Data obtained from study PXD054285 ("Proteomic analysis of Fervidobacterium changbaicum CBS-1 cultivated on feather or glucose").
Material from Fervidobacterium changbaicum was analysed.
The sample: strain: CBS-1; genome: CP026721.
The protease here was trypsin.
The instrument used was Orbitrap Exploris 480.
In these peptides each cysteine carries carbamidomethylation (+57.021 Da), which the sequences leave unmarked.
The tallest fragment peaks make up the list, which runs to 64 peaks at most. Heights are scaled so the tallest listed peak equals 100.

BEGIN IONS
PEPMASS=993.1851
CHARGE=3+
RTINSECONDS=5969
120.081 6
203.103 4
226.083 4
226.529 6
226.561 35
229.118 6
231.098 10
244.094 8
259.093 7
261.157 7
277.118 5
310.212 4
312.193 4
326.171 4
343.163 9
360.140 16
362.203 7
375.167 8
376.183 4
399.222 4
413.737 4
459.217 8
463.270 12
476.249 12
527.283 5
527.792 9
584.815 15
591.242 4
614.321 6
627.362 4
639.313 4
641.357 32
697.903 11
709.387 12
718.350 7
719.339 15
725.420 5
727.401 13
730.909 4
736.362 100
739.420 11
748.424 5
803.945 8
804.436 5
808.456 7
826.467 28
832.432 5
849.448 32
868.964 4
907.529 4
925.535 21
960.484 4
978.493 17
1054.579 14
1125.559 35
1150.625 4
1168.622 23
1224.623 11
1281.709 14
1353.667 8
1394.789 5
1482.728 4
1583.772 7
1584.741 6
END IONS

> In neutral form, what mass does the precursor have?
A neutral mass of 2976.533 Da follows from (m/z − 1.00728) × 3.

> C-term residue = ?
Lysine, written K.

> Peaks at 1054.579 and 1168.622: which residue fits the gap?
That is a gap of 114.043, so it matches asparagine (N) (residue mass 114.043).

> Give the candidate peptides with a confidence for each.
{"TPLSGASIVVENLLTEEVFELPYNTNK": "90%", "PTLSGASIVVENLLTEEVFELPYNTNK": "10%"}

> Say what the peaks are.
120.081 Imm-F, 203.103 internal TE-CO, 226.083 internal EN-H2O, 229.118 internal VE, 231.098 internal TE, 244.094 internal EN, 259.093 internal EE, 261.157 y2, 277.118 internal FE, 312.193 b3, 343.163 internal VEN, 360.140 internal TEE, 362.203 y3, 375.167 internal PYN, 399.222 b4, 459.217 y4-NH3, 476.249 y4, 527.283 b6, 614.321 b7, 639.313 y5, 709.387 b8-H2O, 718.350 y6-H2O, 719.339 y6-NH3, 727.401 b8, 736.362 y6, 808.456 b9-H2O, 826.467 b9, 832.432 y7-NH3, 849.448 y7, 907.529 b10-H2O, 925.535 b10, 960.484 y8-H2O, 978.493 y8, 1054.579 b11, 1125.559 y9, 1150.625 b12-H2O, 1168.622 b12, 1224.623 y10, 1281.709 b13, 1353.667 y11, 1394.789 b14, 1482.728 y12, 1583.772 y13

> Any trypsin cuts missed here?
Count: 0.

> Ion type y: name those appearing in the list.
y2, y3, y4, y5, y6, y7, y8, y9, y10, y11, y12 and y13.

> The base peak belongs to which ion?
m/z 736.362 is y6: the last 6 residues (PYNTNK), charge 1+.

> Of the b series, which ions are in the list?
b3, b4, b6, b7, b8, b9, b10, b11, b12, b13 and b14.